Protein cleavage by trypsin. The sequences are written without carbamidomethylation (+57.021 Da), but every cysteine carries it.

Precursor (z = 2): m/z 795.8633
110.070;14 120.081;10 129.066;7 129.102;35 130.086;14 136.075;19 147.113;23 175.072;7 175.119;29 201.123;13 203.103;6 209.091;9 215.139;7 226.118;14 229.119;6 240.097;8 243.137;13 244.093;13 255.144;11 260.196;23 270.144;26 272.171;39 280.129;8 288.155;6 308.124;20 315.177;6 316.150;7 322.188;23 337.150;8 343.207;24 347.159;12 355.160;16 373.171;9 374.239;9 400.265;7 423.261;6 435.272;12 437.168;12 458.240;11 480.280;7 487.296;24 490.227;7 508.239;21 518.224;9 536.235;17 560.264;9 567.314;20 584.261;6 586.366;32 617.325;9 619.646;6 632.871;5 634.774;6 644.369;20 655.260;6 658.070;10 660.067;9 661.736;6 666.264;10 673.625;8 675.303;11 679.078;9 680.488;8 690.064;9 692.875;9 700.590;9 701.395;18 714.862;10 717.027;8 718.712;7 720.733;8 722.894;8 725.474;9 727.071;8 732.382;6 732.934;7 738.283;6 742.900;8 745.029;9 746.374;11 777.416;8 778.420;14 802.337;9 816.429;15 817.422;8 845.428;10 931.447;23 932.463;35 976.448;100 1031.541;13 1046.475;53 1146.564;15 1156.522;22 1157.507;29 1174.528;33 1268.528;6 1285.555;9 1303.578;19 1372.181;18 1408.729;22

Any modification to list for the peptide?
No, there is none to report.

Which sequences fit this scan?
SSLEQDDDDVSKPR 99%

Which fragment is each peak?
175.07,b2
175.12,y1
255.14,y2-NH3
270.14,b3-H2O
272.17,y2
288.16,b3
400.27,y3
487.30,y4
586.37,y5
701.40,y6
816.43,y7
931.45,y8
1046.48,y9
1156.52,y10-H2O
1157.51,y10-NH3
1174.53,y10
1285.56,y11-H2O
1303.58,y11
Probably mixed in: TTNKDVSVENENLK (2+, m/z 795.90): y1 147.11, b2 203.10, y2 260.20, y3 374.24, b5 560.26, y5 617.33, y8 932.46, y9 1031.54, y10 1146.56